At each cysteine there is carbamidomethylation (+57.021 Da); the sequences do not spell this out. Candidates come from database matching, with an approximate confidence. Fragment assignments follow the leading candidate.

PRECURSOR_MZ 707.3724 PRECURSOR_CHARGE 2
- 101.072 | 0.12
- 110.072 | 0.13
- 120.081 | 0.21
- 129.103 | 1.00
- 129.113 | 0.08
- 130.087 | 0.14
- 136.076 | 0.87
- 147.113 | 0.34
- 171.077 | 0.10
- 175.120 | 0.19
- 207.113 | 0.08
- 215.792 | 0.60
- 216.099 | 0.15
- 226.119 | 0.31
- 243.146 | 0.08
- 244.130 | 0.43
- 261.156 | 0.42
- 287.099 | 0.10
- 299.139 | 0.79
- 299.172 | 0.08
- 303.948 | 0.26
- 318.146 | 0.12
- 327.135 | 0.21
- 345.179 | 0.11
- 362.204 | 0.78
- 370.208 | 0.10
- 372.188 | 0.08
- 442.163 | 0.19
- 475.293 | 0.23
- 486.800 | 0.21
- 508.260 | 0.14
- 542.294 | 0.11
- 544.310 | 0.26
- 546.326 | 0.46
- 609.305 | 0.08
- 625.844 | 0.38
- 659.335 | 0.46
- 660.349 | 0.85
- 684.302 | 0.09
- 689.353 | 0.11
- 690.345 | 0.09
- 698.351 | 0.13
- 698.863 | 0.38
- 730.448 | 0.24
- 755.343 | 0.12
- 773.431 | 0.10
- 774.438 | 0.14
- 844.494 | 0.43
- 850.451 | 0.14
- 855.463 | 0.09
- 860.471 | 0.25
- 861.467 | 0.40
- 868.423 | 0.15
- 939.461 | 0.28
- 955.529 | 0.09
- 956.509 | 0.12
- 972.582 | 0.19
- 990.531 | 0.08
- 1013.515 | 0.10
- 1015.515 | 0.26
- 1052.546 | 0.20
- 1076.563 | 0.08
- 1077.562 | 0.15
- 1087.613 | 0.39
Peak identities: y1 147.11, y2 261.16, y3 362.20, y4 475.29, y5 546.33, y7 730.45, y8 844.49, y9 972.58, y9(2+) 486.80, y10 1087.61, y10(2+) 544.31, y11(2+) 625.84, b2 327.14, b3 442.16, b5 684.30, b6 755.34, b7 868.42, b8 939.46, b9 1052.55, y1-H2O 129.10, y1-NH3 130.09, y2-H2O 243.15, y2-NH3 244.13, y3-NH3 345.18, a2 299.14, prec-NH3(2+) 698.86, internal TN 216.10, internal NAI 299.17, internal NAIA 370.21, immonium Y 136.08
Rank 1: YYDKNAIAITNK
Confidence in the match: 0.99
Calculated monoisotopic mass: 1412.7300 Da
Matched intensity: 61%
Bonds covered: 11 of 11
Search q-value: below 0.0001
Neutral mass: 1412.730 Da
Residues whose order the peaks leave open: none

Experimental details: Sample organism: Mus musculus. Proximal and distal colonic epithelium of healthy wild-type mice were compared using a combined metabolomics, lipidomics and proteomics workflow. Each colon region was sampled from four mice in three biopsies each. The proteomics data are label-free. Sample conditions: genotype: wild type; health: healthy. Cleavage enzyme: trypsin. Recorded with HCD fragmentation (instrument: Q Exactive HF-X).